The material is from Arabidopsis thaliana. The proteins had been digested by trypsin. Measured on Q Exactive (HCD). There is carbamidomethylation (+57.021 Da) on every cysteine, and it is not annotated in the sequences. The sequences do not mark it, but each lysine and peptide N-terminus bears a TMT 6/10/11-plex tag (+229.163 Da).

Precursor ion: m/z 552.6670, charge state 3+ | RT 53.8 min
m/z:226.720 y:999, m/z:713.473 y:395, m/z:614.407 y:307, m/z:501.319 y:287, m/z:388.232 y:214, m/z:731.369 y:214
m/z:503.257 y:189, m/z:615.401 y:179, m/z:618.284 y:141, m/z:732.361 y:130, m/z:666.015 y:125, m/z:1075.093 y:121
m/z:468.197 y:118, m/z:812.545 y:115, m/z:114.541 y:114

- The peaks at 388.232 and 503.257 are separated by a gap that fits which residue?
  The gap amounts to 115.025; the matching residue is aspartate (D) at residue mass 115.027.

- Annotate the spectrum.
  388.232: y3 +VNR | 503.257: y4 +D | 618.284: y5 +D | 731.369: y6 +L | 501.319: b3 +IAS | 614.407: b4 +L | 713.473: b5 +V | 812.545: b6 +V | 615.401: b4 isotope | 732.361: y6 isotope

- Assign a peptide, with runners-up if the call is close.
  IASLVVILDDVNR
Confidence: firm

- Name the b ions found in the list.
  b3, b4, b5 and b6.

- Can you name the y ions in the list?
  y3, y4, y5 and y6.

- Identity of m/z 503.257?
  m/z 503.257 is labelled y4, which refers to the last 4 residues (DVNR), charge 1+.